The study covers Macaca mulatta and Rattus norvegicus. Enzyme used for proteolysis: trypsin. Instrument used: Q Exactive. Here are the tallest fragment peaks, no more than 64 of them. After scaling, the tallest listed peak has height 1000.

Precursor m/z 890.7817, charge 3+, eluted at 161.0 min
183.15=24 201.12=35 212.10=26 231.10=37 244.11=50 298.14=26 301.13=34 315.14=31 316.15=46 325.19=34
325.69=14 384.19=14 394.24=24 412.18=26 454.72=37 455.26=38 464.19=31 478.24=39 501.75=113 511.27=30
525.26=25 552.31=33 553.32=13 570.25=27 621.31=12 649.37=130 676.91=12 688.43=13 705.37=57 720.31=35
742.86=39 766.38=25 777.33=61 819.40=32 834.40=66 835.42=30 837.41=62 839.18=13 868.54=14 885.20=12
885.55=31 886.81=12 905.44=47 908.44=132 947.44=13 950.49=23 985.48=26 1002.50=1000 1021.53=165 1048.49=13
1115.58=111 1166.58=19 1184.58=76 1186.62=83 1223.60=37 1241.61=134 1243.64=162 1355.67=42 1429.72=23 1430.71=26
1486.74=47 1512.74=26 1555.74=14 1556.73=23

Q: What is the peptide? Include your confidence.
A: {"APSAGADGPLALYGWGALPAENISLCR": 0.98}

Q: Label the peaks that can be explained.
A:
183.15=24[n/a] 201.12=35[internal IS] 212.10=26[n/a] 231.10=37[n/a] 244.11=50[internal GW] 298.14=26[internal PAE] 301.13=34[internal GWG] 315.14=31[internal WGA] 316.15=46[n/a] 325.19=34[n/a]
325.69=14[n/a] 384.19=14[b5] 394.24=24[n/a] 412.18=26[internal PAEN] 454.72=37[n/a] 455.26=38[n/a] 464.19=31[internal YGWG] 478.24=39[y4] 501.75=113[y9²⁺] 511.27=30[n/a]
525.26=25[internal PAENI] 552.31=33[n/a] 553.32=13[n/a] 570.25=27[b7] 621.31=12[n/a] 649.37=130[n/a] 676.91=12[n/a] 688.43=13[n/a] 705.37=57[y6] 720.31=35[n/a]
742.86=39[n/a] 766.38=25[n/a] 777.33=61[n/a] 819.40=32[b10-H2O] 834.40=66[y7] 835.42=30[n/a] 837.41=62[b10] 839.18=13[n/a] 868.54=14[n/a] 885.20=12[n/a]
885.55=31[n/a] 886.81=12[n/a] 905.44=47[y8] 908.44=132[b11] 947.44=13[n/a] 950.49=23[n/a] 985.48=26[n/a] 1002.50=1000[y9] 1021.53=165[b12] 1048.49=13[n/a]
1115.58=111[y10] 1166.58=19[b13-H2O] 1184.58=76[b13] 1186.62=83[y11] 1223.60=37[b14-H2O] 1241.61=134[b14] 1243.64=162[y12] 1355.67=42[n/a] 1429.72=23[y13] 1430.71=26[n/a]
1486.74=47[y14] 1512.74=26[n/a] 1555.74=14[b17] 1556.73=23[b17 isotope]

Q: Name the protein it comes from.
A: Zinc finger piccolo-type domain-containing protein (EGK_11633, G7MIM0, Macaca mulatta), residues 1632 to 1658 (other genes whose proteins hold it: 1).